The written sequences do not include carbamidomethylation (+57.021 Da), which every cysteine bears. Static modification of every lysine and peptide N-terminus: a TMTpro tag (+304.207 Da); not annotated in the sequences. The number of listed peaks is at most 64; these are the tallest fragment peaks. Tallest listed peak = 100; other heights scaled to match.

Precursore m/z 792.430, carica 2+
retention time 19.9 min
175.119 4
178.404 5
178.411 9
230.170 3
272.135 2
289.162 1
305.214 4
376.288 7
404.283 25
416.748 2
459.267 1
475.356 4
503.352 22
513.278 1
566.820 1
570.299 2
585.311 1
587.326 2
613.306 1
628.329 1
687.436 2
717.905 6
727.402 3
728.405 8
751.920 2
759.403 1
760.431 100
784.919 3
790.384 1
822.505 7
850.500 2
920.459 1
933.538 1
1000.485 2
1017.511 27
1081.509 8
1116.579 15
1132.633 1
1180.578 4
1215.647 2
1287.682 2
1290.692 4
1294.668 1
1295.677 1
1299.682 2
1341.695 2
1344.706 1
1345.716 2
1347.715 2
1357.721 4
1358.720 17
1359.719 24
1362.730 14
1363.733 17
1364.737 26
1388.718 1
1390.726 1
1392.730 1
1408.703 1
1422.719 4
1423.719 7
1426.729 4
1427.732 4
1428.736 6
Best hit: VVPSYM(ox)QAVNR [near certain, 99%]
PTMs: oxidation on M6; Formula: C63[13C]7H115N17[15N]2O20S; Theoretical neutral mass: 1582.8462 Da; Bond coverage: 8 of 10; Protein match: Importin-4 (IPO4, Q8TEX9); Protein positions: 751-761; Organism: Homo sapiens; Observed mass: 1582.845 Da; Stretches of unproven order: P3-S4, A8-V9
Marked peaks:
175.119 4 y1
178.404 5 ?
178.411 9 ?
230.170 3 ?
272.135 2 y2-NH3
289.162 1 y2
305.214 4 whole tag
376.288 7 a1
404.283 25 b1
416.748 2 ?
459.267 1 y4
475.356 4 a2
503.352 22 b2
513.278 1 ?
566.820 1 ?
570.299 2 y5-NH3
585.311 1 ?
587.326 2 y5
613.306 1 ?
628.329 1 ?
687.436 2 b4
717.905 6 ?
727.402 3 ?
728.405 8 ?
751.920 2 ?
759.403 1 ?
760.431 100 parent-CH4SO^2
784.919 3 ?
790.384 1 ?
822.505 7 a5
850.500 2 b5
920.459 1 y8-CH4SO
933.538 1 b6-CH4SO
1000.485 2 ?
1017.511 27 y9-CH4SO
1081.509 8 y9
1116.579 15 y10-CH4SO
1132.633 1 b8-CH4SO
1180.578 4 y10
1215.647 2 ?
1287.682 2 ?
1290.692 4 ?
1294.668 1 ?
1295.677 1 ?
1299.682 2 ?
1341.695 2 ?
1344.706 1 ?
1345.716 2 ?
1347.715 2 ?
1357.721 4 ?
1358.720 17 ?
1359.719 24 ?
1362.730 14 ?
1363.733 17 ?
1364.737 26 ?
1388.718 1 ?
1390.726 1 ?
1392.730 1 ?
1408.703 1 ?
1422.719 4 ?
1423.719 7 ?
1426.729 4 ?
1427.732 4 ?
1428.736 6 ?

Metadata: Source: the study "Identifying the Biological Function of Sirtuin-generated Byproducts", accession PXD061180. The sample is from Homo sapiens. Experimental condition: strain: HCT116; material: cell lysate; extract: soluble fraction after 48-58 °C heat gradient; multiplexed treatments: water control, O-acetyl-ADP-ribose, ADP-ribose, nicotinamide, NAD, AMP (1 mM each). The protein sample was treated with trypsin for digestion. Precursors were fragmented using HCD; instrument: Orbitrap Fusion Lumos.